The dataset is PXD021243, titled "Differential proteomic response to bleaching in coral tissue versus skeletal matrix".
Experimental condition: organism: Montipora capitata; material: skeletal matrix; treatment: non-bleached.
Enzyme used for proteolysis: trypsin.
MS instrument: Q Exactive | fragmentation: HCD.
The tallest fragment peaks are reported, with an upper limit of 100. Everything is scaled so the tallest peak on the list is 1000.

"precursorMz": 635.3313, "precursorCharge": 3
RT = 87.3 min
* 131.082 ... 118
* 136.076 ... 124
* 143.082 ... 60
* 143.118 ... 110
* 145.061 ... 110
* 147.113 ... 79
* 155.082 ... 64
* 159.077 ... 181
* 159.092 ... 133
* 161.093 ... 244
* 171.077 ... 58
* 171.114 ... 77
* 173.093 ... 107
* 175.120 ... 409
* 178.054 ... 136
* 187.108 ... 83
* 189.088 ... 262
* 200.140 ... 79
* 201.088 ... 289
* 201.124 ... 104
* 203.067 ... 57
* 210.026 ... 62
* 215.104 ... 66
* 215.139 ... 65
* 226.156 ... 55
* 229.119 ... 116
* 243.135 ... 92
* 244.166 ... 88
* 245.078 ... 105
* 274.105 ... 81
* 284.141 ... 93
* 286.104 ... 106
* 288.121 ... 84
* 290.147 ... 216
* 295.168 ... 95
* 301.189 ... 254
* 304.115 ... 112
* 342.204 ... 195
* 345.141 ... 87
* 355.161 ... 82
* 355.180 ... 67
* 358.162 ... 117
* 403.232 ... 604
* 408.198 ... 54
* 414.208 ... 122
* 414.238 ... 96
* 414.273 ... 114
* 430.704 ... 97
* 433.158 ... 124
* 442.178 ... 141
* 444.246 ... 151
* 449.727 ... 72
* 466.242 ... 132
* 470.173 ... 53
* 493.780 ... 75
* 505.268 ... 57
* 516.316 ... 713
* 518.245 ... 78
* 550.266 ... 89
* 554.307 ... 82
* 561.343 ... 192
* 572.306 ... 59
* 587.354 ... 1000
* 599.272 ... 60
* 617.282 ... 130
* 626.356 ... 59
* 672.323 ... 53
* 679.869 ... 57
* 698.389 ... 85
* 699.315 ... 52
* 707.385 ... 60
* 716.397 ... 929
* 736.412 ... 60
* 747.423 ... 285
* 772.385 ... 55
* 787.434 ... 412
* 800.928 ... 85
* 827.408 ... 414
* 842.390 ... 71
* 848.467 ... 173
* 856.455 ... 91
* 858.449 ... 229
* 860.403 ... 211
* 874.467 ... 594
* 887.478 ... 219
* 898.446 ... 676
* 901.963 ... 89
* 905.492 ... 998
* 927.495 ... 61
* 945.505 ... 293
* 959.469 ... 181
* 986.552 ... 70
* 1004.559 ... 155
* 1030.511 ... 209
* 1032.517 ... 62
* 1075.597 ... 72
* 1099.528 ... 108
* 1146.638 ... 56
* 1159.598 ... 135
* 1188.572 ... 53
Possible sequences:
* TSDELAKDVASAEALLDR [99%]
Formula: C79H134N22O32
Monoisotopic mass: 1902.9535 Da
Share of listed intensity explained: 61%
Residues the ladder does not order: none
Annotation:
m/z 131.082: int. AS-CO
m/z 143.118: int. VA-CO
m/z 159.077: int. AS
m/z 161.093: a2
m/z 171.077: b2-H2O
m/z 171.114: int. VA
m/z 173.093: int. AE-CO
m/z 175.120: y1
m/z 187.108: int. DV-CO
m/z 189.088: b2
m/z 200.140: int. AK
m/z 201.088: int. AE
m/z 201.124: int. LD-CO
m/z 203.067: int. SD
m/z 215.104: int. DV
m/z 215.139: int. EL-CO
m/z 229.119: int. LD
m/z 243.135: int. EL
m/z 245.078: int. DE
m/z 286.104: b3-H2O
m/z 288.121: int. SAE
m/z 290.147: y2
m/z 304.115: b3
m/z 342.204: int. LLD
m/z 358.162: int. DEL
m/z 403.232: y3
m/z 414.238: int. AKDV
m/z 430.704: b8++
m/z 433.158: b4
m/z 516.316: y4
m/z 550.266: b11-H2O++
m/z 587.354: y5
m/z 599.272: b6-H2O
m/z 617.282: b6
m/z 679.869: y13++
m/z 698.389: y6-H2O
m/z 716.397: y6
m/z 736.412: y14++
m/z 787.434: y7
m/z 800.928: y15++
m/z 842.390: b8-H2O
m/z 856.455: y8-H2O
m/z 858.449: y16++
m/z 860.403: b8
m/z 874.467: y8
m/z 901.963: y17++
m/z 927.495: y9-H2O
m/z 945.505: y9
m/z 959.469: b9
m/z 1030.511: b10
m/z 1099.528: b11-H2O
m/z 1159.598: y11
m/z 1188.572: b12